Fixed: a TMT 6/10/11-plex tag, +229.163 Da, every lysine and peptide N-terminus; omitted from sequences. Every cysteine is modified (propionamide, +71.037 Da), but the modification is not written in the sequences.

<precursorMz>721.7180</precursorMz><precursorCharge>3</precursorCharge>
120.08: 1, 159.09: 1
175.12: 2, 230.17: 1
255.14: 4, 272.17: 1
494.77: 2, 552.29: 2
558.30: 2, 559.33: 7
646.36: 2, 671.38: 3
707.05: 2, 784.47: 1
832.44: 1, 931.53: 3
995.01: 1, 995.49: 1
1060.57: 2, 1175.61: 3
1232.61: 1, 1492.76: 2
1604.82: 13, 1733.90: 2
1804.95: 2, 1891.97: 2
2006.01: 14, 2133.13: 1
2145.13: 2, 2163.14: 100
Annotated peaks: y1 175.12, y2 272.17, y5 558.30, y6 671.38, y7 784.47, y8 931.53, y9 1060.57, y10 1175.61, y13 1604.82, b3 559.33, b4 646.36, b5 832.44, b6^2 494.77, b7^2 552.29, b8 1232.61, b10 1492.76, b12 1733.90, b13 1804.95, b14 1891.97, b15^2 995.01, y2-NH3 255.14, prec 2163.14, imm. F 120.08, imm. W 159.09, whole tag 230.17
Top candidate: TLDSWRDEFLIQASPR
ID confidence: 99%
Not ruled out: -
Chemical formula: C94[13C]4H152N25[15N]O29 | Calculated mass: 2162.1323 Da | Intensity explained: 89% | Taxon: Mus musculus | Precursor neutral mass: 2162.132 Da | Residues the ladder does not order: T1-D3

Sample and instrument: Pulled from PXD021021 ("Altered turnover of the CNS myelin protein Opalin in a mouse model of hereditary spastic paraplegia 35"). Material from Mus musculus was analysed. The sample: material: brain myelin; mixed conditions: wild type and FA2H knockout at 6, 13 and 17 months. Proteins were subjected to digestion with trypsin. Instrument for these spectra: LTQ Orbitrap Velos. The peak lists were processed by MaxQuant, which moves fragments of known charge to their 1+ m/z.